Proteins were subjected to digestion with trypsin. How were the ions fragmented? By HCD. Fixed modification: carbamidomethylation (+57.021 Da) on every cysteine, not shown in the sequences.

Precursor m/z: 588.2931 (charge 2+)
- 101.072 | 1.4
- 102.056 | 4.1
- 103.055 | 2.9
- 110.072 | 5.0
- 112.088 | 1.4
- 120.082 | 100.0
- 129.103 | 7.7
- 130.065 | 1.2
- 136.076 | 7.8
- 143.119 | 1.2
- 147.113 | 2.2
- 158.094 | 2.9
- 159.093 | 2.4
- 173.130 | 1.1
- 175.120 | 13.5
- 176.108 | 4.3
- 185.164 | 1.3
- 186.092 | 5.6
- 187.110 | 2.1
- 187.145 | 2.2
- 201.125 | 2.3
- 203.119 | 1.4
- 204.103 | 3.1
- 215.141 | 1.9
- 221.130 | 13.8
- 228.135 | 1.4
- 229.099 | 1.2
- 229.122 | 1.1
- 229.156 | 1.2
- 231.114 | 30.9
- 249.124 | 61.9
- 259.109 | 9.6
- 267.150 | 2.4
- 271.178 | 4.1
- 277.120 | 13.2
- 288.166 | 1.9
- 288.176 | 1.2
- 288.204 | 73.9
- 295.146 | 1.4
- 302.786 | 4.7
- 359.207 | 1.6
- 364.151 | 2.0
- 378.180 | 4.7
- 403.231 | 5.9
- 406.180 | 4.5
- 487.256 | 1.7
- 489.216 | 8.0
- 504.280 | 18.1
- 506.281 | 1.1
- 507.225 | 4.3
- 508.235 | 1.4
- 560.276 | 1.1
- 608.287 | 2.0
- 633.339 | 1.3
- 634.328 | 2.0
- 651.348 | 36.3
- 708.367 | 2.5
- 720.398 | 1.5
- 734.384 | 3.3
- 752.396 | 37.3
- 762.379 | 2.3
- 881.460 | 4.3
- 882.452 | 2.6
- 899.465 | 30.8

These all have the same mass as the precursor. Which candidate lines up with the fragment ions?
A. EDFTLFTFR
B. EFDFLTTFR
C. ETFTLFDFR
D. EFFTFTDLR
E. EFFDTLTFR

D. Ion types: b and y; matched: 1 for A, 3 for B, 1 for C, 8 for D and 4 for E.

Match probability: 99%
Peak labels: {"175.120": "y1", "288.204": "y2", "403.231": "y3", "504.280": "y4", "651.348": "y5", "752.396": "y6", "899.465": "y7", "277.120": "b2", "158.094": "y1-NH3", "271.178": "y2-NH3", "487.256": "y4-NH3", "633.339": "y5-H2O", "634.328": "y5-NH3", "734.384": "y6-H2O", "881.460": "y7-H2O", "259.109": "b2-H2O", "406.180": "b3-H2O", "507.225": "b4-H2O", "102.056": "a1", "249.124": "a2", "267.150": "internal-FF-CO", "295.146": "internal-FF", "364.151": "internal-FTD", "112.088": "R-NH3 immonium", "120.082": "F immonium"}